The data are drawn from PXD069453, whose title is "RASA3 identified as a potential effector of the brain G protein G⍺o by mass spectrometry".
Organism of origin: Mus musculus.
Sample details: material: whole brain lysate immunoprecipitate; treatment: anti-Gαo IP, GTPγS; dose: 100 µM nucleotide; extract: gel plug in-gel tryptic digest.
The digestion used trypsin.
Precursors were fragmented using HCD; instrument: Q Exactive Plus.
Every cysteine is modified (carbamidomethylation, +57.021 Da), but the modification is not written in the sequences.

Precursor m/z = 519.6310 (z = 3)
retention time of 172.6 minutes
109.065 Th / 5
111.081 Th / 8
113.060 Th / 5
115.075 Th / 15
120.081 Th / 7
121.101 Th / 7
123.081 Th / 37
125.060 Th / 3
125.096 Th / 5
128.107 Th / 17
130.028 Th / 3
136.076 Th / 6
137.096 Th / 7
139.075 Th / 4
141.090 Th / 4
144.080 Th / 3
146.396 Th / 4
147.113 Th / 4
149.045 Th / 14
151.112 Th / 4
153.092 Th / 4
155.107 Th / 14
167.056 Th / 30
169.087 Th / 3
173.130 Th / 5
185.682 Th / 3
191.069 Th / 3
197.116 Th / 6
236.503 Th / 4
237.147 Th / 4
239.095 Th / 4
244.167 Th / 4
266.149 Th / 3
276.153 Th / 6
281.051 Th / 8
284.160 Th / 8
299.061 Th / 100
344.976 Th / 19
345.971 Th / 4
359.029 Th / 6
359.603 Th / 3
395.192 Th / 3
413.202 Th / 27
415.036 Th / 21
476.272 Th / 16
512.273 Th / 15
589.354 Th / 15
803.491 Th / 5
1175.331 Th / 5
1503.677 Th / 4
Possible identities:
1) [+42.0106]-LQEVIETLLSLEK (90%)
Chemical formula: C70H121N15O24 | Precursor mass error: +0.2 ppm | Explained intensity: 23% | Cleavages seen: 8 of 12 | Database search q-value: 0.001 | Measured neutral mass: 1555.871 Da
What each peak is:
m/z 413.20: b3
m/z 128.11: a1
m/z 476.27: y4
m/z 589.35: y5
m/z 512.27: b4
m/z 284.16: b2
m/z 276.15: y2
m/z 803.49: y7
m/z 147.11: y1
m/z 395.19: b3-18
m/z 266.15: b2-18